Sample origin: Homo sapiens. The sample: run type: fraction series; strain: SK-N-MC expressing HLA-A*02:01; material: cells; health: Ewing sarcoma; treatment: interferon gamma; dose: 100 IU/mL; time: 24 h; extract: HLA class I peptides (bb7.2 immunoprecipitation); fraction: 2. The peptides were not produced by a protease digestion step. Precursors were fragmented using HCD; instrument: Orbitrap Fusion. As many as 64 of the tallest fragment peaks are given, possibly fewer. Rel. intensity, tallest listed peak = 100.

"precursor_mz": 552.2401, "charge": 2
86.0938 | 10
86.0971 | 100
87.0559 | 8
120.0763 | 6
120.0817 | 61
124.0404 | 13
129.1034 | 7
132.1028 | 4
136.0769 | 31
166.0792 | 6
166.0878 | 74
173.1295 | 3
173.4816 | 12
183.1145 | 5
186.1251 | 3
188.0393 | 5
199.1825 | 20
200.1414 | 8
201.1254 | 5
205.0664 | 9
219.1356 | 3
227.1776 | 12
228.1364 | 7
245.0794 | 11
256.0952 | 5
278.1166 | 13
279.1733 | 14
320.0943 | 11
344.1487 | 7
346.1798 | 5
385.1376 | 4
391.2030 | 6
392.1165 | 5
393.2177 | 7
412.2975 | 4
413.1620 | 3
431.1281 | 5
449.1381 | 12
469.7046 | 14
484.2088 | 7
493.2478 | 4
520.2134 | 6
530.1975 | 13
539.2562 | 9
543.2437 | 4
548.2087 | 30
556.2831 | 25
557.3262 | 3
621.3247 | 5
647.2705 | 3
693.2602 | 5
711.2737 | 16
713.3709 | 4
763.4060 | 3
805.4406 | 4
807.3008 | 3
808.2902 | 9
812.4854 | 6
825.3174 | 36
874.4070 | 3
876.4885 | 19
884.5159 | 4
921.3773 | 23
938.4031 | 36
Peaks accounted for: L/I immonium = 86.10, N immonium = 87.06, F immonium = 120.08, Y immonium = 136.08, y1 = 166.09, internal NL-28 = 200.14, b2 = 205.07, internal NL = 228.14, internal DE = 245.08, b3-64 = 256.10, internal YN = 278.12, y2 = 279.17, b3 = 320.09, internal DEV = 344.15, b4-64 = 385.14, internal YNL = 391.20, internal M[Oxidation]DE = 392.12, y3 = 393.22, b4-18 = 431.13, b4 = 449.14, b5-64 = 484.21, a5 = 520.21, b5-18 = 530.20, y4-17 = 539.26, precursor-18^2 = 543.24, b5 = 548.21, y4 = 556.28, b6-64 = 647.27, b6-18 = 693.26, b6 = 711.27, b7-18 = 807.30, b7-17 = 808.29, b7 = 825.32, b8-64 = 874.41, b8-17 = 921.38, b8 = 938.40
Candidate peptides: {"GM[Oxidation]DEVYNLF": "99%"}
Formula: C49H70N10O17S; Precursor error: +1.4 ppm; Intensity explained: 77%; Residues the ladder does not order: G1-M2